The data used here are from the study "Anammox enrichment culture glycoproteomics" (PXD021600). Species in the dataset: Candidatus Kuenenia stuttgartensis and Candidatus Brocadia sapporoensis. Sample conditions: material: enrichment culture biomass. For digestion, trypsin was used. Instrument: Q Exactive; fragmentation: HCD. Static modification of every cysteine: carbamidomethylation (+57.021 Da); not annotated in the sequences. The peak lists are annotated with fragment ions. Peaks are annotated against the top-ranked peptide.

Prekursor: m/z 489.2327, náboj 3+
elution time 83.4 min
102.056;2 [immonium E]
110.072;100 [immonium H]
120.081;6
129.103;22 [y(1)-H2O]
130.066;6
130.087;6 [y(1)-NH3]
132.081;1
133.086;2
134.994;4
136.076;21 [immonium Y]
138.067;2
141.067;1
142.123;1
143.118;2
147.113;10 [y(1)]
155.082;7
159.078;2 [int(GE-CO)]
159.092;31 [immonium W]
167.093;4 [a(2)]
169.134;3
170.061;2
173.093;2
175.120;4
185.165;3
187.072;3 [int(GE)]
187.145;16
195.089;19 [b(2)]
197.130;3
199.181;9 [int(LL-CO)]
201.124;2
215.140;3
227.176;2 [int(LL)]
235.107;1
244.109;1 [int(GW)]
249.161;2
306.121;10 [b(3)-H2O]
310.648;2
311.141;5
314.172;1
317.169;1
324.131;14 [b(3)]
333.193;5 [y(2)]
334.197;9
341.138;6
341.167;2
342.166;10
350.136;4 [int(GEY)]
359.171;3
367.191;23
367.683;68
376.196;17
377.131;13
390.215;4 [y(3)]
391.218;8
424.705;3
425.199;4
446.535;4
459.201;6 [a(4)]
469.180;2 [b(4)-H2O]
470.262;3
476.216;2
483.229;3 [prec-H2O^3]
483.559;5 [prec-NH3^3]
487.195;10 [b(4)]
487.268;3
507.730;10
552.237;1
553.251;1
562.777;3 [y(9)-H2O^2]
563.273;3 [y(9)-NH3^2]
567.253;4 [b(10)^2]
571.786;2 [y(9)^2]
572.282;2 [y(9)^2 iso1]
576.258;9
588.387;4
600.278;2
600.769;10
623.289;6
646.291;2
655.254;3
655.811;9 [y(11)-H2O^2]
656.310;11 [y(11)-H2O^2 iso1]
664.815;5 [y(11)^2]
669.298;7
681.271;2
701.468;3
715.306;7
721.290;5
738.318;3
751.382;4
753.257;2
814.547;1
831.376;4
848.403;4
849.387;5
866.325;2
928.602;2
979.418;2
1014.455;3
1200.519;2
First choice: HGEYTDM[Oxidation]LLGWK (very high, 99%)
Chemical formula: C66H96N16O20S | Precursor error: +3.8 ppm | Bond coverage: 7 of 11 | From protein: Hydroxylamine oxidoreductase (BIY37_07425, A0A1V6LZS2) | Position in protein: 517-528 | Neutral mass: 1464.676 Da | Stretches of unproven order: T5-L9